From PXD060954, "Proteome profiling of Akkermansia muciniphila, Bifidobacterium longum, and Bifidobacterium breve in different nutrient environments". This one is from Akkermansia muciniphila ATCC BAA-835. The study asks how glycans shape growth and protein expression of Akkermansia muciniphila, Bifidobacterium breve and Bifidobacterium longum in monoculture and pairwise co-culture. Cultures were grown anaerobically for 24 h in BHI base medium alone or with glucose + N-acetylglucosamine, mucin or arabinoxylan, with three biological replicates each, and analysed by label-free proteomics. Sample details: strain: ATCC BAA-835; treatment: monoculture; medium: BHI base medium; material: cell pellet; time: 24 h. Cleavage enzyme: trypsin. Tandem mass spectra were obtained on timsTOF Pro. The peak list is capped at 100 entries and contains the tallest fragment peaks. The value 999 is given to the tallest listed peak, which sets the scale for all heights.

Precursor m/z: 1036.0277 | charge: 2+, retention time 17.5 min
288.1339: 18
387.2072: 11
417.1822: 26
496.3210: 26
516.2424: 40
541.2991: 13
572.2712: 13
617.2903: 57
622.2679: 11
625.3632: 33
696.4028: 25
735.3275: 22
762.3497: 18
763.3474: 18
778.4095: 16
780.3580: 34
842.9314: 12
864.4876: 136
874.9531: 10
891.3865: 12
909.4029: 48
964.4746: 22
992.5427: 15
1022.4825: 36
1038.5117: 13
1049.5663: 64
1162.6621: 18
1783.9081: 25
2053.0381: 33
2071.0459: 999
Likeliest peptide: GMVVETYEIGQPAAEHLVK
Conf.: 99%
Modifications: none
Elemental formula: C92H147N23O29S
Error: -2.3 ppm
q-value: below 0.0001
Protein's organism: Akkermansia muciniphila
Neutral mass: 2070.041 Da
Labelled peaks: {"b(3)+": 288.1339, "b(4)+": 387.2072, "y(4)+": 496.3210, "b(5)+": 516.2424, "b(6)+": 617.2903, "y(5)+": 625.3632, "y(6)+": 696.4028, "b(7)-H2O+": 762.3497, "y(14)++": 778.4095, "b(7)+": 780.3580, "y(15)++": 842.9314, "y(8)+": 864.4876, "b(8)-H2O+": 891.3865, "b(8)+": 909.4029, "y(9)+": 992.5427, "b(9)+": 1022.4825, "y(10)+": 1049.5663, "y(11)+": 1162.6621, "y(16)+": 1783.9081, "p+": 2071.0459}